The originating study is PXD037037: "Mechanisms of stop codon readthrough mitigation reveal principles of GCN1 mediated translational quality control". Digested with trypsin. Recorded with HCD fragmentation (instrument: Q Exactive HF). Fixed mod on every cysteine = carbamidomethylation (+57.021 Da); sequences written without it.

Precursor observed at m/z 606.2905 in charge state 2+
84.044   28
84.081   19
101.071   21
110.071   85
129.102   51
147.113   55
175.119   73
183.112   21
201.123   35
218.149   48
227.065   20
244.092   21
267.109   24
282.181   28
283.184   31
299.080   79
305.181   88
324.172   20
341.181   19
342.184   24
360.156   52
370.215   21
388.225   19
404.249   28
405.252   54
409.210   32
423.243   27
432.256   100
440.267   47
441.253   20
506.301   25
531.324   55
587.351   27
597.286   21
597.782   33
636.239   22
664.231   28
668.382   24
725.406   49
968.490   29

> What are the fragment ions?
175.119 -> y1, 432.256 -> y4, 531.324 -> y5, 668.382 -> y6, 725.406 -> y7, 968.490 -> y10, 244.092 -> b2, 227.065 -> b2-NH3, 664.231 -> b7-NH3, 101.071 -> a1, 597.286 -> precursor-H2O^2, 597.782 -> precursor-NH3^2, 84.044 -> immonium E-H2O, 110.071 -> immonium H

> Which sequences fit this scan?
1. QDGGEGHVGTVR | 99%